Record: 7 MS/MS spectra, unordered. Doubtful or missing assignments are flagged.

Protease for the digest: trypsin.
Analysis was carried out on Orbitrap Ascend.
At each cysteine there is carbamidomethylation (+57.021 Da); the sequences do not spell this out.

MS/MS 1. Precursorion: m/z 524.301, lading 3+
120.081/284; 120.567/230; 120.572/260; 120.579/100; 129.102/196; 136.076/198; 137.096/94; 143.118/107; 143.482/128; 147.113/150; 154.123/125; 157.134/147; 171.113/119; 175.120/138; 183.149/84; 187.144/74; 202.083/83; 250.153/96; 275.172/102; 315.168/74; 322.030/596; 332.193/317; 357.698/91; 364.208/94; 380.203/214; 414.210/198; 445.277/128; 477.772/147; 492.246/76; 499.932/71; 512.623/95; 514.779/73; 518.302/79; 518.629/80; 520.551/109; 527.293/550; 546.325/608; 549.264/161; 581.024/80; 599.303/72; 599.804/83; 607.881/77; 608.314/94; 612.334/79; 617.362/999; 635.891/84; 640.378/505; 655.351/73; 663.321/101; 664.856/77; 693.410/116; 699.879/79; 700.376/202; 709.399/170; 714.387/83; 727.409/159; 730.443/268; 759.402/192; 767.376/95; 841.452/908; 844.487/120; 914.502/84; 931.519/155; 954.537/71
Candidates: {"RQEILSNLATIGQK": "near certain"}
Modifications: none | Bonds covered: 11 of 13 | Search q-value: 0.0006 | Order not shown by the fragments: R1-E3
Assignments: 147.113 = y1, 275.172 = y2, 332.193 = y3, 445.277 = y4, 546.325 = y5, 617.362 = y6, 730.443 = y7, 844.487 = y8, 931.519 = y9, 414.210 = b3, 527.293 = b4, 640.378 = b5, 727.409 = b6, 364.208 = b6++, 841.452 = b7, 954.537 = b8, 477.772 = b8++, 129.102 = y1-H2O, 315.168 = y3-NH3, 914.502 = y9-NH3, 709.399 = b6-H2O, 518.302 = p-H2O+++, 518.629 = p-NH3+++, 143.118 = int. IG-CO, 171.113 = int. IG, 202.083 = int. SN

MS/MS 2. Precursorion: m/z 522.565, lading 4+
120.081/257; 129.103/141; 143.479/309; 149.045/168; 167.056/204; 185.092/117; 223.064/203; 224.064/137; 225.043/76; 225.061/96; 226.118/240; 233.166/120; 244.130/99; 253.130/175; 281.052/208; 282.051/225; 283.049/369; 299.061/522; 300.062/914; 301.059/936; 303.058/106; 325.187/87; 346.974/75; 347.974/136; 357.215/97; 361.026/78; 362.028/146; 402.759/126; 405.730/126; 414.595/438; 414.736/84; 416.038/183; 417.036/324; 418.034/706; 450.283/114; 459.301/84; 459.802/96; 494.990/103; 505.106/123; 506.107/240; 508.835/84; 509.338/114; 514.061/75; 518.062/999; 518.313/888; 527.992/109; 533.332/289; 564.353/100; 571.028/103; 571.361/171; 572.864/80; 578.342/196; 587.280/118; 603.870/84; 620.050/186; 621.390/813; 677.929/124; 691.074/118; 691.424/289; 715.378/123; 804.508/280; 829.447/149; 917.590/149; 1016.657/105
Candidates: {"QTFIDKLPQVLLIQFKR": "near certain"}
Modifications: none | Bonds covered: 13 of 16 | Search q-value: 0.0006 | Order not shown by the fragments: Q1-T2, F15-R17
Assignments: 450.283 = y3, 578.342 = y4, 691.424 = y5, 804.508 = y6, 402.759 = y6++, 917.590 = y7, 459.301 = y7++, 1016.657 = y8, 508.835 = y8++, 572.864 = y9++, 621.390 = y10++, 414.595 = y10+++, 677.929 = y11++, 494.990 = y12+++, 533.332 = y13+++, 571.028 = y14+++, 620.050 = y15+++, 564.353 = y9-NH3++, 587.280 = b5-H2O, 715.378 = b6-H2O, 829.447 = b7-NH3, 414.736 = b7-H2O++, 518.062 = p-H2O++++, 518.313 = p-NH3++++, 226.118 = int. PQ, 244.130 = int. DK, 325.187 = int. PQV, 357.215 = int. IDK, 120.081 = F immonium, 459.802 = y7++ isotope, 571.361 = y14+++ isotope

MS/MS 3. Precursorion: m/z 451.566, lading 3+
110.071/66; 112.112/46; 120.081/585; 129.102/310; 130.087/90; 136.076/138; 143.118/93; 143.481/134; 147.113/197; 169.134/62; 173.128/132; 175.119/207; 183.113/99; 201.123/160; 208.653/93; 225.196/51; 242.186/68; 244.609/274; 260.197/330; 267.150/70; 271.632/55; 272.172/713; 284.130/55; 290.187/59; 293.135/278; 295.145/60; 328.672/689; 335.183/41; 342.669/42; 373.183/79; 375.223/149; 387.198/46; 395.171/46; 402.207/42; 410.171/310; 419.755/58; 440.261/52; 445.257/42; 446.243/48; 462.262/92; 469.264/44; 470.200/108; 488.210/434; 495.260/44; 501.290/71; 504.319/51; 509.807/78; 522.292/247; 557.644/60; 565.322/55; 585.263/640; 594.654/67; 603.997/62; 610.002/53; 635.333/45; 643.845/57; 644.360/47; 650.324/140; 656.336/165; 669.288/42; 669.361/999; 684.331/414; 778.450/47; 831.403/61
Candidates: {"SERDPVFFDLK": "near certain"}
Modifications: none | Bonds covered: 8 of 10 | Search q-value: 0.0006 | Order not shown by the fragments: S1-R3
Assignments: 147.113 = y1, 260.197 = y2, 375.223 = y3, 522.292 = y4, 669.361 = y5, 335.183 = y5++, 373.183 = b3, 488.210 = b4, 244.609 = b4++, 585.263 = b5, 293.135 = b5++, 684.331 = b6, 342.669 = b6++, 831.403 = b7, 129.102 = y1-H2O, 130.087 = y1-NH3, 242.186 = y2-H2O, 470.200 = b4-H2O, 284.130 = b5-H2O++, 656.336 = a6, 267.150 = int. FF-CO, 295.145 = int. FF, 410.171 = int. FFD, 120.081 = F immonium

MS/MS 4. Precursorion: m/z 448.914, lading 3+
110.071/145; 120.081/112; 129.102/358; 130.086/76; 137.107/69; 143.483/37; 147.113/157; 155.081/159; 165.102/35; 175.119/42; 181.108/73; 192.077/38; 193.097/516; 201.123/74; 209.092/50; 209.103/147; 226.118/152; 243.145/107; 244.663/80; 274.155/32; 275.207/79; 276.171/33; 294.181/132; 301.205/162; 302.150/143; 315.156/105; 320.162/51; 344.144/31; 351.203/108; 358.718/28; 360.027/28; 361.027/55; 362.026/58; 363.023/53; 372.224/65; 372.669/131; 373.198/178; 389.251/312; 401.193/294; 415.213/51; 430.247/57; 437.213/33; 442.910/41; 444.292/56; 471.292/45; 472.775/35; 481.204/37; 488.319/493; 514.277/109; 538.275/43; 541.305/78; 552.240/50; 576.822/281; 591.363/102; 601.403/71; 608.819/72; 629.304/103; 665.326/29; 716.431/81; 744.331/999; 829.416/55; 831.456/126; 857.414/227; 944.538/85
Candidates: {"ITIADDDKLVNK": "long shot"}
Assignments: 147.113 = y1, 601.403 = y5, 301.205 = y5++, 716.431 = y6, 358.718 = y6++, 831.456 = y7, 129.102 = y1-H2O, 130.086 = y1-NH3, 243.145 = y2-H2O, 442.910 = p-H2O+++

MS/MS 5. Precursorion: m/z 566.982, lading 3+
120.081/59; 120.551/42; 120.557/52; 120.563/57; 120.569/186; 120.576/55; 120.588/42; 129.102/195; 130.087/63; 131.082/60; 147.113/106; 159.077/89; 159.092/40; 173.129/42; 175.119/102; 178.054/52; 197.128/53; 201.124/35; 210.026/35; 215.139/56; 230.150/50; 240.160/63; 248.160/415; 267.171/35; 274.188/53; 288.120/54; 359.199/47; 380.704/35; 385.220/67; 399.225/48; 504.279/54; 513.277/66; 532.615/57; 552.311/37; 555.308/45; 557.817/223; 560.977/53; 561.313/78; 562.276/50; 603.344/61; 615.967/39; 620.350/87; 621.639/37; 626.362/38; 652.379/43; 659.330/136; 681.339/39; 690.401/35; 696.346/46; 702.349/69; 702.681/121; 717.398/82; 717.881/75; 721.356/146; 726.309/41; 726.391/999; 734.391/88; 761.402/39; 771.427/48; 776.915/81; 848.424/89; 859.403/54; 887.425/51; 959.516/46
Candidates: {"RLDQIFVRPNPDTK": "very likely"}
Modifications: none | Bonds covered: 6 of 13 | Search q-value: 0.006 | Order not shown by the fragments: R1-D3, F6-N10, P11-D12
Assignments: 147.113 = y1, 248.160 = y2, 385.220 = b3, 513.277 = b4, 626.362 = b5, 620.350 = b10++, 726.391 = b12++, 776.915 = b13++, 129.102 = y1-H2O, 130.087 = y1-NH3, 230.150 = y2-H2O, 717.881 = b12-NH3++, 560.977 = p-H2O+++, 120.081 = F immonium, 561.313 = p-H2O+++ isotope

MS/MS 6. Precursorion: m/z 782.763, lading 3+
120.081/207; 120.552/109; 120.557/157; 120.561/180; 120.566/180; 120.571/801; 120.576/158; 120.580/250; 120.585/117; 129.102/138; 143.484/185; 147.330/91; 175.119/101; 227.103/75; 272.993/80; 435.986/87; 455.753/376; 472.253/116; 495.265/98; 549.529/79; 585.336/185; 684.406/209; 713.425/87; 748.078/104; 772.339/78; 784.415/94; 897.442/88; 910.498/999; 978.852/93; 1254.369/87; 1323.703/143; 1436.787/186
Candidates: {"VLDLFKPFESFLPEVIAPER": "very likely"}
Modifications: none | Bonds covered: 6 of 19 | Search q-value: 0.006 | Order not shown by the fragments: V1-F11, P13-E14, A17-E19
Assignments: 175.119 = y1, 472.253 = y4, 585.336 = y5, 684.406 = y6, 910.498 = y8, 455.753 = y8++, 1323.703 = b11, 1436.787 = b12, 227.103 = int. PE, 120.081 = F immonium

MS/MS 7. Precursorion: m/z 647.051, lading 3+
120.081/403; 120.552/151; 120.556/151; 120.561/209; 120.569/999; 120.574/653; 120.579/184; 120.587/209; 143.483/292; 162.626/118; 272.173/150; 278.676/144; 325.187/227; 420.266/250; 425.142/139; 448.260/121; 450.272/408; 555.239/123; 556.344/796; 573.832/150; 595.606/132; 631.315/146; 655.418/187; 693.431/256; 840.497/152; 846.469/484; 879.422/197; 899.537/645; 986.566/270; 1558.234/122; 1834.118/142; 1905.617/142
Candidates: {"AALPVQLFISPFVPVNVK": "very likely"}
Modifications: none | Bonds covered: 6 of 17 | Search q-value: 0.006 | Order not shown by the fragments: A1-L7, P11-F12, P14-K18
Assignments: 556.344 = y5, 278.676 = y5++, 655.418 = y6, 899.537 = y8, 450.272 = y8++, 986.566 = y9, 693.431 = b7, 840.497 = b8, 325.187 = int. PVQ, 120.081 = F immonium